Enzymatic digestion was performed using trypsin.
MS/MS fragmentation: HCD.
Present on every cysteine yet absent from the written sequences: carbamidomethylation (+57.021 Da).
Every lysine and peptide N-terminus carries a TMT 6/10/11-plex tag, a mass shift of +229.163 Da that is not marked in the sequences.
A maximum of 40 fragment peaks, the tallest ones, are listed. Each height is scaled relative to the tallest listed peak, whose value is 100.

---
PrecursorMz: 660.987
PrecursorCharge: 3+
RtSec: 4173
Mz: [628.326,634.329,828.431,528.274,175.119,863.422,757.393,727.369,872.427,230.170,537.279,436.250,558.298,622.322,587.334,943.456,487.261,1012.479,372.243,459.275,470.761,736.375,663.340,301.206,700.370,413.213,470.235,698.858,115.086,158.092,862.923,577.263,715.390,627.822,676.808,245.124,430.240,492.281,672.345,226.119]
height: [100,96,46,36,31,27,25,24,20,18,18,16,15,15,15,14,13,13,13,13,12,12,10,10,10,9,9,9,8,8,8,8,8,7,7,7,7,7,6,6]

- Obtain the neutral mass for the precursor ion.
  With 1.00728 as the proton mass, (m/z − 1.00728) × 3 = 1979.939 Da.

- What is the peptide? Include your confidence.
  AASQQRS[Phospho]DAGAAAGPASR, 99%

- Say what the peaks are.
  y1 +R = 175.119 | y4 +PAS = 430.240 | y5 +G = 487.261 | y6 +A = 558.298 | y8 +AA = 700.370 | y9 +G = 757.393 | y10 +A = 828.431 | y11 +D = 943.456 | b1 +A = 301.206 | b2 +A = 372.243 | b3 +S = 459.275 | b4 +Q = 587.334 | b5 +Q = 715.390 | b6^2 +R = 436.250 | b8^2 +S[Phospho]D = 577.263 | b11^2 +AGA = 676.808 | y1-NH3 = 158.092 | y2-NH3 = 245.124 | y4-NH3 = 413.213 | y5-NH3 = 470.235 | y12-H3PO4 = 1012.479 | b7-H3PO4^2 = 470.761 | b8-H3PO4^2 = 528.274 | b11-H3PO4^2 = 627.822 | b12-H3PO4^2 = 663.340 | b13-H3PO4^2 = 698.858 | b14-H3PO4^2 = 727.369 | prec-H3PO4^3 = 628.326 | internal AGP = 226.119 | tag ion = 230.170

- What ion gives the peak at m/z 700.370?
  What appears at m/z 700.370 is y8, namely the last 8 residues (AAAGPASR), charge 1+.

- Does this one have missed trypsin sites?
  Cleavage was missed after R6, for a total of 1.

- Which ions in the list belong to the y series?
  y1, y4, y5, y6, y8, y9, y10 and y11.

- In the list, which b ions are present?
  b1, b2, b3, b4, b5, b6, b8 and b11.